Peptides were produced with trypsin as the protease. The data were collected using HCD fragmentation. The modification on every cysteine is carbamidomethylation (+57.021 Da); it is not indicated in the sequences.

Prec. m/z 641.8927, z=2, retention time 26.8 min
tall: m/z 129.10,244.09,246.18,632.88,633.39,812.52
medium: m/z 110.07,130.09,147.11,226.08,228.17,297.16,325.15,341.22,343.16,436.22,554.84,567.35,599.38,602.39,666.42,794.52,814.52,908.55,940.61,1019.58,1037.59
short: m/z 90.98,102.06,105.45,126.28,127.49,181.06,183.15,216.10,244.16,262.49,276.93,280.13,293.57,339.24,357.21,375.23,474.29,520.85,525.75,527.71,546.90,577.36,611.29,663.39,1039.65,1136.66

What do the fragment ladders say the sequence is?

Taking the precursor at m/z 641.8927 with its charge of 2+, we get a neutral mass of 1281.771 Da.

y ladder (C-terminus first), start = water + proton (19.018):
y1 147.11: +128.09 = K
y2 246.18: +99.07 = V
y3 375.23: +129.05 = E
y4 474.29: +99.06 = V
y5 602.39: +128.10 = K
y7 812.52: +210.13 = tentatively L/I + P, order unknown
y8 940.61: +128.09 = K
Subtract the last y ion from the whole peptide (MH+): 342.17 = tentatively R + W, order unknown

From the N-terminus, the b series, with one proton (1.007) as its origin:
b2 244.09: +243.08 = tentatively D + Q, or E + N, or G + W, order unknown
b3 343.16: +99.07 = V
b? 908.55: +565.39 = a stretch that the mass alone does not identify
b? 1037.59: +129.04 = E
b? 1136.66: +99.07 = V
Delta (MH+ - H2O - last b): 128.11 = K

What the steps support is {243.08}VK{210.13}KVEVK; they leave the rest open.

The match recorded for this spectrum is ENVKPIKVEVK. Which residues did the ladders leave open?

Gap 243.08 -> EN (243.086)
Gap 210.13 -> PI (210.137)
Its calculated mass is 1281.766 Da, and the precursor gives 1281.771.

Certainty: very strong
Labelled peaks: 102.06: a1; 129.10: y1-H2O; 130.09: y1-NH3; 147.11: y1; 216.10: a2; 226.08: b2-H2O; 228.17: y2-H2O; 244.09: b2; 246.18: y2; 325.15: b3-H2O; 339.24: internal KPI; 343.16: b3; 357.21: y3-H2O; 375.23: y3; 474.29: y4; 567.35: internal PIKVE; 577.36: y10++; 602.39: y5; 632.88: parent-H2O++; 633.39: parent-NH3++; 663.39: b6-H2O; 666.42: internal PIKVEV; 794.52: y7-H2O; 812.52: y7; 908.55: b8; 940.61: y8; 1019.58: b9-H2O; 1037.59: b9; 1136.66: b10